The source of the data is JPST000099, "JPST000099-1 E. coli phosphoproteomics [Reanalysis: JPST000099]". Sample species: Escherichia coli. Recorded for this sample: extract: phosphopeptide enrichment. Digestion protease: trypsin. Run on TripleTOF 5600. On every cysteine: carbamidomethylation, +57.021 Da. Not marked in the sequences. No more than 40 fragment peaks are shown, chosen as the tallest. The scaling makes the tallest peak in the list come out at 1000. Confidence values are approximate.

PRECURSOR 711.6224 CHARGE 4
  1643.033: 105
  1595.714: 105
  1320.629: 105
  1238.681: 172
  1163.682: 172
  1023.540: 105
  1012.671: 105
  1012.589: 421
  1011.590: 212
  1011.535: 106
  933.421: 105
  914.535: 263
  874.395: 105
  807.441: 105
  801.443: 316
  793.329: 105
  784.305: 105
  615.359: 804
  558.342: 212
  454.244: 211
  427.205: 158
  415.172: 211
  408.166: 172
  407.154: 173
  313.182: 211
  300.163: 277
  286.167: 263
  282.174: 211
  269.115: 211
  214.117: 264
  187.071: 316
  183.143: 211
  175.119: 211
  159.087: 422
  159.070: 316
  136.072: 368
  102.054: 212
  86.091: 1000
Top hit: DALDIASDYENISVVNIPLWGGVVQR, probable, 90%
Mods: none; Formula: C127H199N33O41; Precursor error: +3.6 ppm; Share of listed intensity explained: 34%; Backbone bonds with an ion: 10 of 25; Taxon: Escherichia coli
Explained peaks: 175.119 = y1, 187.071 = b2, 300.163 = b3, 454.244 = int. PLWG, 558.342 = y5, 615.359 = y6, 801.443 = y7, 914.535 = y8, 1011.590 = y9, 1238.681 = y11, 1320.629 = b12